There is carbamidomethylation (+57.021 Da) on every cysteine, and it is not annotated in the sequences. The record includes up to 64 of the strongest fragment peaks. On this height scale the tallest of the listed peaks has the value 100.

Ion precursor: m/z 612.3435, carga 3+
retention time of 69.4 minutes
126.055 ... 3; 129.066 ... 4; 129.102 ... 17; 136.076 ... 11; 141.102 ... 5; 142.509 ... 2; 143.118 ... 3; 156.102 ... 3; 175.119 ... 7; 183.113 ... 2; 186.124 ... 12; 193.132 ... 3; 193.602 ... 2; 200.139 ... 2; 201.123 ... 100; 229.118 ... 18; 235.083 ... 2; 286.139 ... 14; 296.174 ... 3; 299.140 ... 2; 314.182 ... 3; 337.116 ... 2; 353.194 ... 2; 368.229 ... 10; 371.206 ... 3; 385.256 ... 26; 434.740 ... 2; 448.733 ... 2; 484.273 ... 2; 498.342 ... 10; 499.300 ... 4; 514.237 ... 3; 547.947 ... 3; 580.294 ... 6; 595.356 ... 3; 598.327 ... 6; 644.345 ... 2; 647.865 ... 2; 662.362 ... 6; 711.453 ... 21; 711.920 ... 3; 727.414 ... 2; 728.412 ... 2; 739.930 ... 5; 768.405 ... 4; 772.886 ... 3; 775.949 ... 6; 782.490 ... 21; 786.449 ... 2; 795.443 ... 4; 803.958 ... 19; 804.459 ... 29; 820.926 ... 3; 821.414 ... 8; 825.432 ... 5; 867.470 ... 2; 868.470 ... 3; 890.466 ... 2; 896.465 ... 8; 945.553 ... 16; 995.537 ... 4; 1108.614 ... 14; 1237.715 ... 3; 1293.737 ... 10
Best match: DIGAGKGKYYAVNIPLR
Probability: 99%
Mods: none
Formula: C84H135N23O23
Theoretical neutral mass: 1834.0101 Da
Intensity explained: 71%
Stretches of unproven order: D1-I2, G5-K6, G7-K8, V12-N13, P15-L16
Marked peaks:
| m/z | ion |
|---|---|
| 129.07 | GA internal |
| 136.08 | Y immonium |
| 175.12 | y(1) |
| 186.12 | GK internal |
| 193.13 | y(3)^2+ |
| 201.12 | a(2) |
| 229.12 | b(2) |
| 286.14 | b(3) |
| 314.18 | GAGK internal |
| 368.23 | y(3)-NH3 |
| 385.26 | y(3) |
| 498.34 | y(4) |
| 595.36 | y(5)-NH3 |
| 711.45 | y(6) |
| 727.41 | b(8) |
| 739.93 | y(13)^2+ |
| 782.49 | y(7) |
| 795.44 | y(15)-NH3^2+ |
| 803.96 | y(15)^2+ |
| 804.46 | y(15)^2+ isotope |
| 890.47 | b(9) |
| 945.55 | y(8) |
| 1108.61 | y(9) |
| 1293.74 | y(11) |

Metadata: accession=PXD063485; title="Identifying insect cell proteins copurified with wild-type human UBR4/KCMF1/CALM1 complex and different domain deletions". The sample was prepared from Trichoplusia ni. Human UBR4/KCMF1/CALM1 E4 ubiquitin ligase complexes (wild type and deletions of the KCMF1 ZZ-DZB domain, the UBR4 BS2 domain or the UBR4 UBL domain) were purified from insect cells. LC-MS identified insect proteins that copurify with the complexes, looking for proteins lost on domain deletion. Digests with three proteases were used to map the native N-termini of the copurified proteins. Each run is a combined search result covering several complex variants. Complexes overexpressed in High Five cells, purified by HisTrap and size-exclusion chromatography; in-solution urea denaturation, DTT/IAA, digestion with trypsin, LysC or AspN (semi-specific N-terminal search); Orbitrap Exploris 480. Conditions of this sample: strain: High Five cells; material: purified recombinant human UBR4/KCMF1/CALM1 complex with copurified insect proteins; extract: HisTrap affinity and size-exclusion purification. Digestion protease: Asp-N. The measurements used Orbitrap Exploris 480 as the mass spectrometer and HCD for fragmentation.